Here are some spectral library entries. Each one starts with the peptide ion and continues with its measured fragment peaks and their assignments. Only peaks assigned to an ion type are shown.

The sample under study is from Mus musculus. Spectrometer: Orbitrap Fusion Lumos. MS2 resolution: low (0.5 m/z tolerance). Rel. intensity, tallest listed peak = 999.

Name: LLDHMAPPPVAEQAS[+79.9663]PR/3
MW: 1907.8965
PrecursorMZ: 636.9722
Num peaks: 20
175.04 341 y(1)
199.16 177 a(2)
227.13 191 b(2)
272.20 509 y(2)
341.22 122 b(6)²⁺ or y(3)-H3PO4
389.90 999 b(7)²⁺
412.24 266 y(4)-H3PO4
438.30 480 b(8)²⁺
540.27 257 y(5)-H3PO4
669.36 214 y(6)-H3PO4
670.33 113 y(6)-H3PO4 13C
681.31 638 b(6)
682.34 211 b(6) 13C
740.44 526 y(7)-H3PO4
741.43 215 y(7)-H3PO4 13C
778.36 204 b(7)
838.37 128 y(7)
839.38 211 y(8)-H3PO4
840.46 114 y(8)-H3PO4 13C
936.50 268 y(9)-H3PO4
Estimated probability: 0.99